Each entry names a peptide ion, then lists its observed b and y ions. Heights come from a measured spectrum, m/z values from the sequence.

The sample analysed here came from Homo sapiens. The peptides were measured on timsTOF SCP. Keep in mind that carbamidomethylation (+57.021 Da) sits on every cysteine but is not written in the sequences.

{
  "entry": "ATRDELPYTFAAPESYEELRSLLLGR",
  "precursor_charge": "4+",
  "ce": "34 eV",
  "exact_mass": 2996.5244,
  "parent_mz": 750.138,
  "peaks": [[329.193,999,"b3"],[866.965,874,"y15++"],[831.446,865,"y14++"],[524.259,839,"b9++"],[976.018,794,"y17++"],[902.484,749,"y16++"],[1047.510,624,"b9"],[718.399,490,"y12++"],[686.347,321,"b6"]]
}

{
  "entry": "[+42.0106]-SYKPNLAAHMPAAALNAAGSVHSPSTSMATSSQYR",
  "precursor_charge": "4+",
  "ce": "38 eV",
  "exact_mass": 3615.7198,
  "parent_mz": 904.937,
  "peaks": [[512.764,999,"b9++"],[444.235,832,"b8++"],[741.353,701,"y6"],[578.284,695,"b10++"],[1231.590,695,"y25++"],[662.329,652,"b12++"],[701.817,652,"y13++"],[421.208,639,"b3"],[927.426,583,"y18++"],[733.366,527,"b14++"],[553.273,521,"y4"],[846.930,490,"b16++"],[812.390,459,"y7"],[1155.562,447,"b10"],[989.994,434,"b20++"],[1030.462,422,"y9"],[789.909,403,"b15++"]]
}

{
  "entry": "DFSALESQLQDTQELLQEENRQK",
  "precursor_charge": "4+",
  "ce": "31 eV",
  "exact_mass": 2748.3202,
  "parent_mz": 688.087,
  "peaks": [[534.256,999,"b5"],[750.330,905,"b7"],[936.477,879,"y15++"],[931.459,768,"y7"],[758.392,683,"y12++"],[815.905,632,"y13++"],[879.935,580,"y14++"],[1044.022,546,"y17++"],[991.473,512,"b9"],[663.298,179,"b6"]]
}

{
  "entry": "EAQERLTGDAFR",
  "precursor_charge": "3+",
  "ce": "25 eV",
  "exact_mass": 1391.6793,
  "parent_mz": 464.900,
  "peaks": [[532.778,999,"y9++"],[468.257,936,"y8++"],[565.273,904,"y5"],[666.321,579,"y6"],[393.224,497,"y3"],[596.807,497,"y10++"],[632.326,443,"y11++"],[614.289,393,"b5"],[508.251,321,"y4"],[322.187,285,"y2"],[779.405,95,"y7"]]
}

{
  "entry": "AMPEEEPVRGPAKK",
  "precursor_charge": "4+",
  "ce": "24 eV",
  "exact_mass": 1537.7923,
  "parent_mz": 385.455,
  "peaks": [[378.248,999,"y7++"],[555.817,817,"y10++"],[426.774,721,"y8++"],[275.208,571,"y2"],[500.319,547,"y5"],[558.223,380,"b5"],[443.298,365,"y4"],[852.541,206,"y8"]]
}

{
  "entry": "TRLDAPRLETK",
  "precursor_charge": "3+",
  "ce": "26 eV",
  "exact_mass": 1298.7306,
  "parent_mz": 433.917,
  "peaks": [[372.224,999,"y6++"],[526.796,895,"b9++"],[486.267,832,"b4"],[577.320,511,"b10++"],[258.156,470,"b2"],[490.287,466,"y4"],[371.240,457,"b3"],[462.275,457,"b8++"],[521.798,393,"y9++"],[407.743,380,"y7++"],[248.160,371,"y2"],[557.304,221,"b5"],[814.478,104,"y7"]]
}

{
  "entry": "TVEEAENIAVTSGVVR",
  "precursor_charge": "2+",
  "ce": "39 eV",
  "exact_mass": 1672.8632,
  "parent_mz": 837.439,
  "peaks": [[618.357,999,"y6"],[717.425,655,"y7"],[430.277,470,"y4"],[788.462,456,"y8"],[957.452,358,"b9"],[330.166,348,"b3"],[530.246,344,"b5"],[274.187,329,"y2"],[773.331,329,"b7"],[459.209,308,"b4"],[659.288,297,"b6"],[517.309,232,"y5"],[901.547,224,"y9"],[886.415,217,"b8"],[1015.589,217,"y10"],[1144.632,166,"y11"],[1215.669,166,"y12"]]
}

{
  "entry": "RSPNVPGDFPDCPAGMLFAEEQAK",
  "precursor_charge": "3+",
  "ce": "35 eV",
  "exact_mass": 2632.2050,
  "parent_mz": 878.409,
  "peaks": [[604.294,999,"y5"],[554.305,887,"b5"],[935.483,470,"y8"],[823.406,418,"b8"],[346.208,403,"y3"],[675.331,283,"y6"],[822.399,201,"y7"]]
}

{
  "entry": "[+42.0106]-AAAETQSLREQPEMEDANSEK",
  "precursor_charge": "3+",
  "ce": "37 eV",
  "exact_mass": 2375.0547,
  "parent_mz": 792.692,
  "peaks": [[550.273,999,"b10++"],[792.870,992,"b14++"],[792.337,965,"y7"],[485.751,938,"b9++"],[881.899,925,"y15++"],[838.383,871,"y14++"],[575.240,864,"y10++"],[945.929,864,"y16++"],[477.230,823,"y4"],[996.452,756,"y17++"],[614.278,749,"b6"],[385.172,736,"b4"],[1227.596,722,"b11"],[781.841,695,"y13++"],[662.828,668,"b12++"],[701.310,621,"b7"],[1060.974,621,"y18++"],[548.267,614,"y5"],[363.187,587,"y3"],[923.378,580,"y8"],[663.294,560,"y6"],[1149.473,547,"y10"],[256.129,513,"b3"],[486.219,500,"b5"],[970.495,446,"b9"],[1096.492,344,"y19++"],[1052.420,149,"y9"],[1132.011,74,"y20++"]]
}

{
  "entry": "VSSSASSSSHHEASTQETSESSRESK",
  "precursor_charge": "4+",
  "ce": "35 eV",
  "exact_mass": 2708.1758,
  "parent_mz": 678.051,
  "peaks": [[1010.475,999,"y9"],[347.180,707,"y6++"],[505.741,707,"y9++"],[909.427,590,"y8"],[519.289,539,"y4"]]
}